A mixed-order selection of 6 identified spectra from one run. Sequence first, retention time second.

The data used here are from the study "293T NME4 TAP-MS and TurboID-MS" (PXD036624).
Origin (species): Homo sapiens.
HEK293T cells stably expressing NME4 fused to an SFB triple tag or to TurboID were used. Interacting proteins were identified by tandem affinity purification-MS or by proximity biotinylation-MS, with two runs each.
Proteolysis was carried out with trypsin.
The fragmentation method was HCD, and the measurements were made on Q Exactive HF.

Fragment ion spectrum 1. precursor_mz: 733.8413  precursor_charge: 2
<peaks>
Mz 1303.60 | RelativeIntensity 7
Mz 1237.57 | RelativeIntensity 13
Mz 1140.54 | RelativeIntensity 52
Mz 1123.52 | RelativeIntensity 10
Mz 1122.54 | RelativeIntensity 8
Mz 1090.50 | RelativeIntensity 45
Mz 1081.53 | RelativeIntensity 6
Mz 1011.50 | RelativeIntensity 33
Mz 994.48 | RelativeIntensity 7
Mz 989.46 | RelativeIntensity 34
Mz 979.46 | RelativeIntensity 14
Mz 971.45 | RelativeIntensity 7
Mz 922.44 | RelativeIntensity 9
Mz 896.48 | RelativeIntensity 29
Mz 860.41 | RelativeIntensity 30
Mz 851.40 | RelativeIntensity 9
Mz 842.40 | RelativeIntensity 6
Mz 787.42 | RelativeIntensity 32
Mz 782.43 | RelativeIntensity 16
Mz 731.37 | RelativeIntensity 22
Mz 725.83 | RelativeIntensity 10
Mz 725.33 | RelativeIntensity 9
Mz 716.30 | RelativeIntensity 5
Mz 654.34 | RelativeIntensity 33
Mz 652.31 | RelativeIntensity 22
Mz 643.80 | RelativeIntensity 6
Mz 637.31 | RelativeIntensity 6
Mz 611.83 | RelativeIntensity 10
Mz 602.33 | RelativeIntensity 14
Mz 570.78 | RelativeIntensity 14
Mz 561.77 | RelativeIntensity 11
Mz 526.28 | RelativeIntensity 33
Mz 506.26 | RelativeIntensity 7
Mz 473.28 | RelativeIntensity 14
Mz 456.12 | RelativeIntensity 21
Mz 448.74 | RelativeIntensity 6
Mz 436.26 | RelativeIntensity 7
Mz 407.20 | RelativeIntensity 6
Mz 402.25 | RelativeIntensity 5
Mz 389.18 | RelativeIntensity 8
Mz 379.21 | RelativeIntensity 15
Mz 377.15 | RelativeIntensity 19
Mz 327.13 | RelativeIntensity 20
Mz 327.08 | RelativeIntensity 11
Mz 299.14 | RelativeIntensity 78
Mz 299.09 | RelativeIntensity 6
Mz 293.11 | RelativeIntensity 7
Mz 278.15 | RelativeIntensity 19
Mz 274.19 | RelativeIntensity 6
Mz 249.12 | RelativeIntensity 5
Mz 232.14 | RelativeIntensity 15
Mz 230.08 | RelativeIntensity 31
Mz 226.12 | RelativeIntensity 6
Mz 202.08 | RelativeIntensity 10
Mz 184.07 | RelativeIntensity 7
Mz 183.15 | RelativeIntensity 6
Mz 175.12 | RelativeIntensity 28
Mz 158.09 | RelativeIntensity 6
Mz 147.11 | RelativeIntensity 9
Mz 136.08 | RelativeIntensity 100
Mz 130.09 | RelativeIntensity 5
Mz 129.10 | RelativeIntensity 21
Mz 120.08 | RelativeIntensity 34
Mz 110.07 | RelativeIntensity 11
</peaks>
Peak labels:
175.12,y1
232.14,y2
379.21,y3
526.28,y4
654.34,y5
782.43,y6
896.48,y7
448.74,y7++
1011.50,y8
1140.54,y9
570.78,y9++
1303.60,y10
652.31,y10++
158.09,y1-NH3
637.31,y5-NH3
994.48,y8-NH3
1122.54,y9-H2O
1123.52,y9-NH3
561.77,y9-H2O++
643.80,y10-NH3++
299.14,a2
725.33,prec-NH3++
293.11,YE internal
120.08,Imm-F
136.08,Imm-Y
725.83,prec-NH3++ 13C
Proposed peptides:
1) YYEDNKQFFGR (secure, 99%)
Likely co-fragmented peptide: NDFTEEEEAQVR, charge 2, m/z 733.83; its peaks: b2 230.08, y2 274.19, b3 377.15, y3 402.25, y4 473.28, y5 602.33, y6 731.37, y7 860.41, y8 989.46, y9 1090.50, y10 1237.57
Elution time: 22.2 minutes

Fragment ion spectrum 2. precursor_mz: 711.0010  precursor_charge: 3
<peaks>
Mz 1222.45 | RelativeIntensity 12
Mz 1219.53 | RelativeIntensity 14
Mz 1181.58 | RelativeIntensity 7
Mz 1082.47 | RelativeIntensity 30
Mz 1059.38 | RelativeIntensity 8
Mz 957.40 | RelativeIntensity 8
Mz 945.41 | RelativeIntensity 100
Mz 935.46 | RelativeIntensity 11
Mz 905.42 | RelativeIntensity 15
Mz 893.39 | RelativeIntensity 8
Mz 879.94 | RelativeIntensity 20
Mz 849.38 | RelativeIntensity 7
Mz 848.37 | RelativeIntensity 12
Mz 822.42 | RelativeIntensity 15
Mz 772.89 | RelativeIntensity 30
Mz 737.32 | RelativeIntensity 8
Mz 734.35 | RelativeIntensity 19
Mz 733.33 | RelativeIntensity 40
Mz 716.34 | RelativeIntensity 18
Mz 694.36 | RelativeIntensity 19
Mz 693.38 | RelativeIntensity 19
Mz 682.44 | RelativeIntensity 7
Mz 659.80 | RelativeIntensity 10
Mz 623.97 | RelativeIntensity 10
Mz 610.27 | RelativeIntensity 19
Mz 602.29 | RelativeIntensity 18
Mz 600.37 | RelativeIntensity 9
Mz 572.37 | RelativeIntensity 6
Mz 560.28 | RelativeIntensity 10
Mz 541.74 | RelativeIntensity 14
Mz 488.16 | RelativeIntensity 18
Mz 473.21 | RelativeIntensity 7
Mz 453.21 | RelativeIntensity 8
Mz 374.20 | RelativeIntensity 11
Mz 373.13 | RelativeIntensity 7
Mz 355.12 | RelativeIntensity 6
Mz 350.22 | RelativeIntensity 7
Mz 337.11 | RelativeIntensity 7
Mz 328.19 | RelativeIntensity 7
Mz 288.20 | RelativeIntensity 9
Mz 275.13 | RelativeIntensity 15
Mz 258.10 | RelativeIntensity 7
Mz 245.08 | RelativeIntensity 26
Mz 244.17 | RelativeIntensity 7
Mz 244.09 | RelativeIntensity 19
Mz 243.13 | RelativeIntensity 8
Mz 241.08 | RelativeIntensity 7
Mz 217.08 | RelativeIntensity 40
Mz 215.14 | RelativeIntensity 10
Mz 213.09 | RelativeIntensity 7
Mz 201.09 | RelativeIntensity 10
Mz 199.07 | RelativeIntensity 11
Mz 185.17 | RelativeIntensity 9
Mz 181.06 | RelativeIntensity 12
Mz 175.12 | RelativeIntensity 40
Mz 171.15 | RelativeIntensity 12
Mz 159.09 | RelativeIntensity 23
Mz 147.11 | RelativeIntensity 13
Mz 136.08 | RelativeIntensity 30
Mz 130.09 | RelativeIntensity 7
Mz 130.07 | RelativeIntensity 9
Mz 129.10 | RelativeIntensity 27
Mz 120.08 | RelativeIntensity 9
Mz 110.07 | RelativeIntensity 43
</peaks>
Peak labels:
175.12,y1
602.29,y5
733.33,y6
848.37,y7
945.41,y8
473.21,y8++
1082.47,y9
541.74,y9++
1219.53,y10
610.27,y10++
659.80,y11++
716.34,y12++
772.89,y13++
822.42,y14++
879.94,y15++
245.08,b2
373.13,b3
488.16,b4
935.46,y16-NH3++
355.12,b3-H2O
217.08,a2
213.09,PD internal
244.09,QD internal
275.13,HH internal
328.19,DVL internal
350.22,LVH internal
110.07,Imm-H
Proposed peptides:
1) DEQDVLLVHHPDMPENSR (secure, 99%)
Elution time: 27.5 minutes

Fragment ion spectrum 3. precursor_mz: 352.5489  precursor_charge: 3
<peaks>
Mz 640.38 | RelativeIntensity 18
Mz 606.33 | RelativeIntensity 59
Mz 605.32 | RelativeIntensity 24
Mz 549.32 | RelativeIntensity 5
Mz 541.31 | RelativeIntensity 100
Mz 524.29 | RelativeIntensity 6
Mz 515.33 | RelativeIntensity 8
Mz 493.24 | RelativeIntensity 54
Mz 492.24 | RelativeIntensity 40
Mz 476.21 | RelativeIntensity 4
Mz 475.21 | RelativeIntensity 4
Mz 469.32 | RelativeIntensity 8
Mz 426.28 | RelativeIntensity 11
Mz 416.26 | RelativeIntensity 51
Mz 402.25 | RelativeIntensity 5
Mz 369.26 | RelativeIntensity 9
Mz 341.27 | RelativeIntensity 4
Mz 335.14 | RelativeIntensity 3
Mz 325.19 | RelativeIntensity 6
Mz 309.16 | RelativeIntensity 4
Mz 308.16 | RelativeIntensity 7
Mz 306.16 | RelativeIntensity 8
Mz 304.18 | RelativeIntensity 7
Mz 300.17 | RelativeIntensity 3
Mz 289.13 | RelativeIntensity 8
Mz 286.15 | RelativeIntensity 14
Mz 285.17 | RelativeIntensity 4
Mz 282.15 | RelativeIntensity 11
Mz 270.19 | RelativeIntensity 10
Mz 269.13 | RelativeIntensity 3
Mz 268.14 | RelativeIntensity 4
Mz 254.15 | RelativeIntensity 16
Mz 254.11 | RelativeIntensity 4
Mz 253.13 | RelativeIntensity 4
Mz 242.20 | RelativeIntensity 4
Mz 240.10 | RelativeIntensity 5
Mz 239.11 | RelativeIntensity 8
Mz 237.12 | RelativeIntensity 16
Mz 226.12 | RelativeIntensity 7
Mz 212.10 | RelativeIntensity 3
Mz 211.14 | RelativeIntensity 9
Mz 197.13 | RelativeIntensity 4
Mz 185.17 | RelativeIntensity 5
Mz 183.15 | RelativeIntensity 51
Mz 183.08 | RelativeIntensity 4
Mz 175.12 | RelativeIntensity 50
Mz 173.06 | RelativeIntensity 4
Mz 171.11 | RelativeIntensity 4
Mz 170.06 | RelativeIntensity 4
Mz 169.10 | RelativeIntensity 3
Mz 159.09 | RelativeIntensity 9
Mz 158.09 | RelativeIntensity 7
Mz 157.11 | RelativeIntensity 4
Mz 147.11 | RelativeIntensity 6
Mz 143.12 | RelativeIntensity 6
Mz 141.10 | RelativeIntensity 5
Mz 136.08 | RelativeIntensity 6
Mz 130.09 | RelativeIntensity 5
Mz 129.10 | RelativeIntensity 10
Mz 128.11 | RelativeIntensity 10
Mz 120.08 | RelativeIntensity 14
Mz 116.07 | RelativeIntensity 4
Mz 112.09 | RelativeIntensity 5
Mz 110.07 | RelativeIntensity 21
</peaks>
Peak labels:
175.12,y1
416.26,y3
515.33,y4
270.19,b2
369.26,b3
426.28,b4
541.31,b5
640.38,b6
157.11,y1-H2O
158.09,y1-NH3
285.17,y2-H2O
286.15,y2-NH3
524.29,b5-NH3
242.20,a2
341.27,a3
112.09,Imm-R-NH3
Proposed peptides:
1) RLVGDVIQR (secure, 99%)
Elution time: 35.3 minutes

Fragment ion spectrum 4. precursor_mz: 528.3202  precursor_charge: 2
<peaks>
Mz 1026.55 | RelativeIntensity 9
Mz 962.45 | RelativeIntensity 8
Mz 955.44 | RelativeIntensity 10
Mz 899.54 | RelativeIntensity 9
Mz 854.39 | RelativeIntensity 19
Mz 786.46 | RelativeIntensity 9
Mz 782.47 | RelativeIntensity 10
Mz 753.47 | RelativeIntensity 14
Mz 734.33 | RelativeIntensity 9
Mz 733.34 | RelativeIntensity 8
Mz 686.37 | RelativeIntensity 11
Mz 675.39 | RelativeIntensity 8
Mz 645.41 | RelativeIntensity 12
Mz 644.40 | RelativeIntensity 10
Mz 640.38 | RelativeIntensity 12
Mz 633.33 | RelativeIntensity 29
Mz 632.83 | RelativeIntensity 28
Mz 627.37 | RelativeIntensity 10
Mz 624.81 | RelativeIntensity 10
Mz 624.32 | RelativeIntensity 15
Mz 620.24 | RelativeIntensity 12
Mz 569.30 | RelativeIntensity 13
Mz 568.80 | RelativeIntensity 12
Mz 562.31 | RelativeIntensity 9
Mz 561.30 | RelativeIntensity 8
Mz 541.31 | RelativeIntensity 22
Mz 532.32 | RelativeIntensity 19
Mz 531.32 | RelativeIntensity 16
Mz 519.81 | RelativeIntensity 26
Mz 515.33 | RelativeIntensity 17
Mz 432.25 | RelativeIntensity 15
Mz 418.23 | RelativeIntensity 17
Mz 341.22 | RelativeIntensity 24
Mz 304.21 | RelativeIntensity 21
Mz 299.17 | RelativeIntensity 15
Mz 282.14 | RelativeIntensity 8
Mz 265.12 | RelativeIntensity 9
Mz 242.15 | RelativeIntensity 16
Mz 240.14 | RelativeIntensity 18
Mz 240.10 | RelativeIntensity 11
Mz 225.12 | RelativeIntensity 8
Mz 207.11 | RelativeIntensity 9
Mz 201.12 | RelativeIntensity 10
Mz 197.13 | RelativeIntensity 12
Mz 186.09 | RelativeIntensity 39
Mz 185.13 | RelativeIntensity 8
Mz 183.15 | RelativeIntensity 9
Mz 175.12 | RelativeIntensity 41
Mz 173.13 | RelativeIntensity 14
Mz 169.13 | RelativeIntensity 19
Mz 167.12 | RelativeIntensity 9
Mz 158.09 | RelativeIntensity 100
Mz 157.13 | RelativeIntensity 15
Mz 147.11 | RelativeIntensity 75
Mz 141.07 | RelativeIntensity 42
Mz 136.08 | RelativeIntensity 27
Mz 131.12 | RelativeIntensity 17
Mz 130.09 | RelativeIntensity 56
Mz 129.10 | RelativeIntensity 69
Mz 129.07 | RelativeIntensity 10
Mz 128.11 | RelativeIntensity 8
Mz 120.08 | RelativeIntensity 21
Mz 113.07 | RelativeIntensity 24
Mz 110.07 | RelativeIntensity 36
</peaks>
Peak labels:
175.12,y1
515.33,y4
786.46,y7
899.54,y8
541.31,b5
640.38,b6
753.47,b7
158.09,y1-NH3
519.81,prec-NH3++
341.22,VIQ internal
Proposed peptides:
1) RLVGDVIQR (secure, 99%)
Elution time: 23.1 minutes

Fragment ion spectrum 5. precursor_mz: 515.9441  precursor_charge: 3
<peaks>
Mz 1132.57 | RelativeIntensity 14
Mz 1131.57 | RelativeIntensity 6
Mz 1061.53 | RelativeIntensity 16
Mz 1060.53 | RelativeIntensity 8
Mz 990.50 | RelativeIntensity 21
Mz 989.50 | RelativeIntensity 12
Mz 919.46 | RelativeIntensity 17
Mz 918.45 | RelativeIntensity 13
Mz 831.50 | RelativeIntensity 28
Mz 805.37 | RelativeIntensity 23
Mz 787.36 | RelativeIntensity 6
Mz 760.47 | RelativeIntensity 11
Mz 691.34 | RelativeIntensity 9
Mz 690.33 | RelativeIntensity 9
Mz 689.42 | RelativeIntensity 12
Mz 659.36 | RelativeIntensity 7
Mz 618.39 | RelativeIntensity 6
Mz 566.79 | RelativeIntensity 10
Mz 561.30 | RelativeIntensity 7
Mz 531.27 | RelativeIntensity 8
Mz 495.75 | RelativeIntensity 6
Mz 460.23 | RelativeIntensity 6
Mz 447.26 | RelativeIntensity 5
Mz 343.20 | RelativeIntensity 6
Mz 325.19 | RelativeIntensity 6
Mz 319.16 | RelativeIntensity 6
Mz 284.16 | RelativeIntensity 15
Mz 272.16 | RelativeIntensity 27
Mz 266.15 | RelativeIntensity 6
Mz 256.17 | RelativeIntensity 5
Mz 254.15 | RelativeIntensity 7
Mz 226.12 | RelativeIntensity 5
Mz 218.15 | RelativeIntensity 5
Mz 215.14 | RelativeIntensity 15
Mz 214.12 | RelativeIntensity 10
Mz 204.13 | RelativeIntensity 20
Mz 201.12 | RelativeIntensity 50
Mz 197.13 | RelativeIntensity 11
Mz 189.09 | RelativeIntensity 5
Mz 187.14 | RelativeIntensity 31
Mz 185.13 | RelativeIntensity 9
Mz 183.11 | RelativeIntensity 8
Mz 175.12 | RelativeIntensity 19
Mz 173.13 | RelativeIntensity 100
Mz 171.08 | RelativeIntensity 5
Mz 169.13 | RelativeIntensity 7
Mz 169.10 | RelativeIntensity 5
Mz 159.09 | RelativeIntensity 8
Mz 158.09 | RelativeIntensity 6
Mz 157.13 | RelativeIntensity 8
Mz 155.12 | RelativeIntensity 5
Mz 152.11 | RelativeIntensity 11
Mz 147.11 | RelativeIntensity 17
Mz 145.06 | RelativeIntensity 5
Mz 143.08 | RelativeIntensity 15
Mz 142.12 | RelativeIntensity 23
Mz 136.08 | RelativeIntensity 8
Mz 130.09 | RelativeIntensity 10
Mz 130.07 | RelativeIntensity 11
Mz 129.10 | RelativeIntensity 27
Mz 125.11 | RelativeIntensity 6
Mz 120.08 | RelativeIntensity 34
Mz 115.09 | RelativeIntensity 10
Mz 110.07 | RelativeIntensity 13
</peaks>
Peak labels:
147.11,y1
204.13,y2
319.16,y3
447.26,y4
561.30,y5
805.37,y7
918.45,y8
989.50,y9
1060.53,y10
1131.57,y11
215.14,b2
129.10,y1-H2O
130.09,y1-NH3
787.36,y7-H2O
197.13,b2-H2O
284.16,b3-H2O
187.14,a2
214.12,AAA internal
254.15,SLA-H2O internal
256.17,LAA internal
272.16,SLA internal
343.20,SLAA internal
Proposed peptides:
1) LTSLAAALDENKDGK (secure, 99%)
Elution time: 25.0 minutes

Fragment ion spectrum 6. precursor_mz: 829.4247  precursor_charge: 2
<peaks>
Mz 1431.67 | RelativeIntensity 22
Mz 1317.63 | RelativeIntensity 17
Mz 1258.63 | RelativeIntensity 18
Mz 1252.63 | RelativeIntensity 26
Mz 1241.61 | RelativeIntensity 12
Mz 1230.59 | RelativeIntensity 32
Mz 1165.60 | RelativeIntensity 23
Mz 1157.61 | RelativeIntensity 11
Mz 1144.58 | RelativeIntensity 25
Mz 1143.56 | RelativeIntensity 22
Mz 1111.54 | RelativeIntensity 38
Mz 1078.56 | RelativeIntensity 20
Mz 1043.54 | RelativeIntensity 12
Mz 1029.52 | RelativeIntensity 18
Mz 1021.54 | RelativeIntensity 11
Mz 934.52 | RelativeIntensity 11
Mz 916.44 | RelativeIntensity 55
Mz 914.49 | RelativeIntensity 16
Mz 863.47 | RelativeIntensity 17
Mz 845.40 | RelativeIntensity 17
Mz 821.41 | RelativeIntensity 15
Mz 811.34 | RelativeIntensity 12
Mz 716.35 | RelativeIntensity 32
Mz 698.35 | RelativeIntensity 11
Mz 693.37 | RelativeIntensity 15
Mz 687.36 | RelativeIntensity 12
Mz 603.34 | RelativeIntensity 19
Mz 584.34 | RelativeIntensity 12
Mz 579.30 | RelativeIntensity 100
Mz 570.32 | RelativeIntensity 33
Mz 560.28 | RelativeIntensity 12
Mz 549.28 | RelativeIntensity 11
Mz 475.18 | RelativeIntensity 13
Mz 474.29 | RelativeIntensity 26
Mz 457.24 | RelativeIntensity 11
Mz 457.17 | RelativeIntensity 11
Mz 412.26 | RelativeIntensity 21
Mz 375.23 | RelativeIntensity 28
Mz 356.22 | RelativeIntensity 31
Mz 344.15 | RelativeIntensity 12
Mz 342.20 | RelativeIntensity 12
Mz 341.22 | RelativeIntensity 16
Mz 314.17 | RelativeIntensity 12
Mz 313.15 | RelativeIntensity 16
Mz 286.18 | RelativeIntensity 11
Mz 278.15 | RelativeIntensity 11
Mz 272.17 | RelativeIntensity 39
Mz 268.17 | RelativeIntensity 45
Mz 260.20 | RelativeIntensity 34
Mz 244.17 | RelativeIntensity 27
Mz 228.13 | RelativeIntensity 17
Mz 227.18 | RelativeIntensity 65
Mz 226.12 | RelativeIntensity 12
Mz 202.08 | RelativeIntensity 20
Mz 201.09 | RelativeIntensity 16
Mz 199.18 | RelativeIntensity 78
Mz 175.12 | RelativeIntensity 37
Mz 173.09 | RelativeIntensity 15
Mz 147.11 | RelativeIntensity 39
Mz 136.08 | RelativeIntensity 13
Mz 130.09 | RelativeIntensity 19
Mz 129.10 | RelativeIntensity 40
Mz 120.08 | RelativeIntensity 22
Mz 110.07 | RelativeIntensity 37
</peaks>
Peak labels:
147.11,y1
278.15,y2
579.30,y5
845.40,y7
916.44,y8
1029.52,y9
1143.56,y10
1230.59,y11
1317.63,y12
1431.67,y13
227.18,b2
341.22,b3
129.10,y1-H2O
130.09,y1-NH3
199.18,a2
314.17,IAE internal
110.07,Imm-H
120.08,Imm-F
Proposed peptides:
1) LLNSSNIAEHPGFMK (secure, 99%)
Elution time: 29.5 minutes